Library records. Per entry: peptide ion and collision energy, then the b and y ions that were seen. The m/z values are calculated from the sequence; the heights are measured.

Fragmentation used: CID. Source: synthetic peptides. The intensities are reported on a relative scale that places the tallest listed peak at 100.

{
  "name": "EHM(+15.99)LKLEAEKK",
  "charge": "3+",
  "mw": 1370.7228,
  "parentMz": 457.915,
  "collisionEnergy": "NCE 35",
  "ions": [[138.11, 1, "y2(2+)"], [147.11, 18, "y1"], [207.58, 1, "b3(2+)"], [238.15, 2, "y4(2+)"], [264.12, 1, "b4(2+)"], [267.11, 13, "b2"], [275.21, 54, "y2"], [328.17, 1, "b5(2+)"], [359.21, 26, "y6(2+)"], [404.25, 6, "y3"], [414.14, 11, "b3"], [423.26, 25, "y7(2+)"], [449.23, 25, "b7(2+)"], [475.29, 27, "y4"], [479.80, 18, "y8(2+)"], [484.75, 2, "b8(2+)"], [527.23, 6, "b4"], [549.27, 33, "b9(2+)"], [553.32, 67, "y9(2+)"], [604.33, 100, "y5"], [613.32, 69, "b10(2+)"], [621.85, 33, "y10(2+)"], [655.32, 3, "b5"], [717.41, 7, "y6"], [768.41, 1, "b6"], [845.51, 1, "y7"], [897.45, 1, "b7"], [958.59, 1, "y8"], [968.49, 1, "b8"], [1097.53, 2, "b9"]]
}

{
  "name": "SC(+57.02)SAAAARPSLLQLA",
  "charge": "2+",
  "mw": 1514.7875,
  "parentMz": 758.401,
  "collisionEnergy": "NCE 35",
  "ions": [[248.07, 1, "b2"], [331.20, 2, "y3"], [335.10, 1, "b3"], [388.18, 1, "b8(2+)"], [406.14, 1, "b4"], [444.28, 2, "y4"], [449.28, 1, "y8(2+)"], [477.18, 2, "b5"], [480.22, 1, "b10(2+)"], [520.32, 1, "y10(2+)"], [536.76, 1, "b11(2+)"], [548.21, 3, "b6"], [555.84, 1, "y11(2+)"], [557.37, 1, "y5"], [591.35, 1, "y12(2+)"], [593.31, 5, "b12(2+)"], [619.25, 4, "b7"], [634.87, 1, "y13(2+)"], [644.40, 1, "y6"], [657.34, 65, "b13(2+)"], [713.88, 100, "b14(2+)"], [741.45, 31, "y7"], [775.35, 30, "b8"], [872.40, 1, "b9"], [897.55, 10, "y8"], [959.44, 2, "b10"], [968.59, 10, "y9"], [1039.63, 10, "y10"], [1072.52, 12, "b11"], [1110.66, 6, "y11"], [1181.70, 2, "y12"], [1185.60, 16, "b12"], [1268.73, 2, "y13"], [1313.66, 4, "b13"]]
}

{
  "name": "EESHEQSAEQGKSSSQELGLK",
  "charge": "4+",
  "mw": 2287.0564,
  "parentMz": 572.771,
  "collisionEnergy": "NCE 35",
  "ions": [[159.11, 1, "y3(2+)"], [215.65, 1, "y4(2+)"], [242.10, 1, "b4(2+)"], [259.09, 1, "b2"], [260.20, 1, "y2"], [280.18, 1, "y5(2+)"], [306.62, 1, "b5(2+)"], [317.22, 6, "y3"], [344.21, 4, "y6(2+)"], [346.12, 1, "b3"], [359.54, 1, "y10(3+)"], [370.65, 1, "b6(2+)"], [378.54, 1, "y11(3+)"], [387.72, 3, "y7(2+)"], [414.16, 1, "b7(2+)"], [421.23, 10, "y12(3+)"], [430.30, 8, "y4"], [447.53, 1, "b12(3+)"], [449.68, 1, "b8(2+)"], [474.75, 2, "y9(2+)"], [476.54, 1, "b13(3+)"], [483.18, 2, "b4"], [487.92, 15, "y14(3+)"], [505.55, 31, "b14(3+)"], [514.20, 9, "b9(2+)"], [516.93, 9, "y15(3+)"], [534.56, 2, "b15(3+)"], [538.80, 2, "y10(2+)"], [559.62, 94, "y16(3+)"], [567.31, 8, "y11(2+)"], [602.63, 2, "y17(3+)"], [606.74, 1, "b11(2+)"], [612.23, 1, "b5"], [631.34, 45, "y12(2+)"], [648.32, 1, "y18(3+)"], [657.96, 2, "b18(3+)"], [670.79, 1, "b12(2+)"], [677.33, 11, "y19(3+)"], [687.40, 36, "y6"], [695.86, 100, "y13(2+)"], [714.31, 1, "b13(2+)"], [714.66, 1, "b20(3+)"], [720.35, 1, "y20(3+)"], [731.38, 19, "y14(2+)"], [740.28, 5, "b6"], [757.82, 1, "b14(2+)"], [774.90, 12, "y15(2+)"], [827.32, 1, "b7"], [838.93, 1, "y16(2+)"], [861.47, 1, "y8"], [865.37, 1, "b16(2+)"], [898.35, 1, "b8"], [903.45, 1, "y17(2+)"], [929.89, 1, "b17(2+)"], [948.50, 6, "y9"], [986.43, 1, "b18(2+)"], [1014.94, 1, "b19(2+)"], [1027.40, 1, "b9"], [1133.62, 1, "y11"], [1155.45, 1, "b10"], [1212.48, 1, "b11"]]
}

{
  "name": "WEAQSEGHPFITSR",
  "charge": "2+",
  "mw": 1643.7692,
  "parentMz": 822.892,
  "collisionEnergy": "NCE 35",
  "ions": [[262.15, 1, "y2"], [316.13, 6, "b2"], [363.20, 12, "y3"], [387.17, 4, "b3"], [429.24, 1, "y7(2+)"], [463.19, 1, "b8(2+)"], [476.28, 6, "y4"], [515.22, 3, "b4"], [522.27, 2, "y9(2+)"], [565.78, 2, "y10(2+)"], [585.25, 3, "b10(2+)"], [602.26, 2, "b5"], [623.35, 3, "y5"], [629.81, 4, "y11(2+)"], [665.33, 68, "y12(2+)"], [692.32, 1, "b12(2+)"], [720.40, 100, "y6"], [731.30, 5, "b6"], [735.84, 1, "b13(2+)"], [788.32, 2, "b7"], [857.46, 13, "y7"], [914.48, 36, "y8"], [925.38, 53, "b8"], [1022.43, 2, "b9"], [1043.53, 15, "y9"], [1130.56, 31, "y10"], [1169.50, 6, "b10"], [1258.62, 5, "y11"], [1282.59, 14, "b11"], [1329.65, 7, "y12"], [1383.63, 3, "b12"], [1458.70, 1, "y13"]]
}

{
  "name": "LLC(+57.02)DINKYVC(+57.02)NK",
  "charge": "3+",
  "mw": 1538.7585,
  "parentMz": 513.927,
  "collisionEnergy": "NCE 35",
  "ions": [[147.11, 1, "y1"], [211.10, 1, "y3(2+)"], [227.18, 9, "b2"], [260.63, 1, "y4(2+)"], [261.16, 1, "y2"], [342.16, 1, "y5(2+)"], [387.21, 2, "b3"], [406.21, 1, "y6(2+)"], [421.19, 5, "y3"], [429.23, 1, "b7(2+)"], [463.23, 2, "y7(2+)"], [502.23, 6, "b4"], [520.25, 4, "y4"], [560.30, 1, "b9(2+)"], [577.29, 10, "y9(2+)"], [615.32, 1, "b5"], [640.31, 2, "b10(2+)"], [657.30, 100, "y10(2+)"], [683.32, 3, "y5"], [697.33, 1, "b11(2+)"], [713.84, 25, "y11(2+)"], [729.36, 1, "b6"], [811.41, 1, "y6"], [857.45, 1, "b7"], [925.46, 1, "y7"], [1020.52, 1, "b8"], [1038.54, 1, "y8"], [1119.59, 1, "b9"], [1153.57, 1, "y9"]]
}

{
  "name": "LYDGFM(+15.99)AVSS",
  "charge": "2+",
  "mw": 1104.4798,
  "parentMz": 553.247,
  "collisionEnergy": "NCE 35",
  "ions": [[193.08, 25, "y2"], [277.15, 5, "b2"], [292.15, 4, "y3"], [363.19, 12, "y4"], [392.18, 3, "b3"], [510.22, 28, "y5"], [596.27, 26, "b5"], [657.29, 2, "y6"], [714.31, 3, "y7"], [743.31, 23, "b6"], [814.34, 12, "b7"], [829.34, 8, "y8"], [913.41, 100, "b8"], [992.40, 1, "y9"], [1000.44, 15, "b9"]]
}

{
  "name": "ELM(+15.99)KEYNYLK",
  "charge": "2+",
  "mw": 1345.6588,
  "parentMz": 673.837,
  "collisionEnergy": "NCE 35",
  "ions": [[243.13, 4, "b2"], [260.20, 21, "y2"], [324.16, 1, "b5(2+)"], [390.17, 10, "b3"], [423.26, 18, "y3"], [479.26, 5, "y7(2+)"], [518.26, 10, "b4"], [537.30, 28, "y4"], [544.24, 13, "b8(2+)"], [552.77, 100, "y8(2+)"], [600.78, 8, "b9(2+)"], [609.32, 57, "y9(2+)"], [647.31, 13, "b5"], [700.37, 78, "y5"], [810.37, 8, "b6"], [829.41, 91, "y6"], [924.41, 14, "b7"], [957.50, 58, "y7"], [1087.48, 20, "b8"], [1104.54, 12, "y8"], [1200.56, 33, "b9"], [1217.62, 1, "y9"]]
}

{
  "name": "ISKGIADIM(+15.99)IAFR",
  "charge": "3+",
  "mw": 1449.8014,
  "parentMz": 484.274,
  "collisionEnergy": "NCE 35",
  "ions": [[161.60, 1, "y2(2+)"], [165.11, 1, "b3(2+)"], [175.12, 4, "y1"], [197.12, 1, "y3(2+)"], [201.12, 4, "b2"], [250.17, 1, "b5(2+)"], [253.66, 5, "y4(2+)"], [285.68, 1, "b6(2+)"], [322.19, 26, "y2"], [327.18, 44, "y5(2+)"], [329.22, 4, "b3"], [343.20, 7, "b7(2+)"], [383.72, 57, "y6(2+)"], [386.24, 7, "b4"], [393.22, 75, "y3"], [399.74, 27, "b8(2+)"], [473.26, 63, "b9(2+)"], [476.75, 2, "y8(2+)"], [499.32, 15, "b5"], [506.31, 100, "y4"], [529.80, 19, "b10(2+)"], [533.29, 2, "y9(2+)"], [561.80, 2, "y10(2+)"], [565.32, 14, "b11(2+)"], [570.36, 11, "b6"], [625.85, 8, "y11(2+)"], [638.85, 3, "b12(2+)"], [653.34, 60, "y5"], [669.37, 26, "y12(2+)"], [685.39, 44, "b7"], [766.43, 2, "y6"], [798.47, 22, "b8"], [881.45, 1, "y7"], [945.51, 13, "b9"], [952.49, 1, "y8"], [1058.59, 1, "b10"], [1122.60, 1, "y10"], [1129.63, 1, "b11"]]
}

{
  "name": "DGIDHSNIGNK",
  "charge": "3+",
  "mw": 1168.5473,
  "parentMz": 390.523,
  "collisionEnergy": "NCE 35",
  "ions": [[131.08, 1, "y2(2+)"], [147.11, 1, "y1"], [173.06, 5, "b2"], [216.13, 3, "y4(2+)"], [261.16, 1, "y2"], [269.62, 1, "b5(2+)"], [273.16, 1, "y5(2+)"], [286.14, 8, "b3"], [313.13, 1, "b6(2+)"], [316.67, 2, "y6(2+)"], [318.18, 39, "y3"], [370.15, 2, "b7(2+)"], [401.17, 1, "b4"], [426.70, 3, "b8(2+)"], [431.26, 10, "y4"], [442.71, 100, "y8(2+)"], [455.21, 1, "b9(2+)"], [499.26, 44, "y9(2+)"], [512.23, 1, "b10(2+)"], [527.77, 11, "y10(2+)"], [538.23, 1, "b5"], [545.30, 1, "y5"], [625.26, 1, "b6"], [632.34, 1, "y6"], [739.30, 2, "b7"]]
}

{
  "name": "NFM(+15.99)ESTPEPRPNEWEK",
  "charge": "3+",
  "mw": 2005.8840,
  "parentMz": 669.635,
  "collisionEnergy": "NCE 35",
  "ions": [[262.12, 9, "b2"], [276.16, 1, "y2"], [296.14, 1, "y4(2+)"], [353.16, 1, "y5(2+)"], [401.69, 1, "y6(2+)"], [409.15, 6, "b3"], [462.23, 1, "y3"], [528.27, 19, "y8(2+)"], [538.20, 7, "b4"], [591.28, 1, "y4"], [603.27, 1, "b10(2+)"], [625.23, 6, "b5"], [641.31, 35, "y10(2+)"], [651.79, 12, "b11(2+)"], [691.84, 18, "y11(2+)"], [705.32, 1, "y5"], [726.28, 4, "b6"], [735.35, 37, "y12(2+)"], [773.34, 2, "b13(2+)"], [799.88, 52, "y13(2+)"], [802.37, 1, "y6"], [823.33, 1, "b7"], [866.38, 1, "b14(2+)"], [873.39, 100, "y14(2+)"], [946.93, 1, "y15(2+)"], [952.37, 43, "b8"], [1049.42, 1, "b9"], [1055.53, 2, "y8"], [1205.53, 1, "b10"]]
}

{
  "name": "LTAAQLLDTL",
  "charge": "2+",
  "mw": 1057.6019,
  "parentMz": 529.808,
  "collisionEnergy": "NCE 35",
  "ions": [[215.14, 2, "b2"], [233.15, 14, "y2"], [286.18, 3, "b3"], [348.18, 49, "y3"], [357.21, 9, "b4"], [461.26, 40, "y4"], [485.27, 49, "b5"], [574.34, 55, "y5"], [598.36, 53, "b6"], [702.40, 12, "y6"], [711.44, 100, "b7"], [773.44, 2, "y7"], [826.47, 23, "b8"], [844.48, 2, "y8"], [927.51, 25, "b9"], [945.53, 1, "y9"]]
}

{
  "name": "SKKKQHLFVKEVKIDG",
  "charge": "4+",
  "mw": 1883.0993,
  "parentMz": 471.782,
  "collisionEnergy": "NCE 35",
  "ions": [[158.11, 1, "b4(3+)"], [191.07, 8, "y2"], [200.80, 6, "b5(3+)"], [216.13, 13, "b2"], [246.49, 1, "b6(3+)"], [263.49, 1, "y7(3+)"], [266.16, 2, "y5(2+)"], [284.18, 6, "b7(3+)"], [304.15, 23, "y3"], [333.20, 4, "b8(3+)"], [344.23, 5, "b3"], [345.53, 3, "y9(3+)"], [366.23, 8, "b9(3+)"], [369.22, 18, "b6(2+)"], [383.23, 10, "y10(3+)"], [394.73, 13, "y7(2+)"], [408.92, 16, "b10(3+)"], [425.77, 40, "b7(2+)"], [428.92, 18, "y11(3+)"], [432.25, 23, "y4"], [444.26, 38, "y8(2+)"], [451.94, 54, "b11(3+)"], [471.60, 1, "y12(3+)"], [484.96, 7, "b12(3+)"], [499.30, 21, "b8(2+)"], [514.30, 16, "y13(3+)"], [517.80, 9, "y9(2+)"], [527.66, 7, "b13(3+)"], [531.31, 32, "y5"], [548.83, 52, "b9(2+)"], [557.00, 100, "y14(3+)"], [565.35, 38, "b14(3+)"], [574.34, 31, "y10(2+)"], [599.70, 14, "y15(3+)"], [600.38, 12, "b5"], [603.70, 13, "b15(3+)"], [612.88, 38, "b10(2+)"], [660.36, 92, "y6"], [677.40, 5, "b11(2+)"], [726.94, 7, "b12(2+)"], [737.44, 4, "b6"], [770.95, 9, "y13(2+)"], [788.45, 7, "y7"], [850.53, 3, "b7"], [887.52, 1, "y8"], [997.59, 2, "b8"], [1034.59, 1, "y9"], [1096.66, 1, "b9"], [1147.67, 1, "y10"]]
}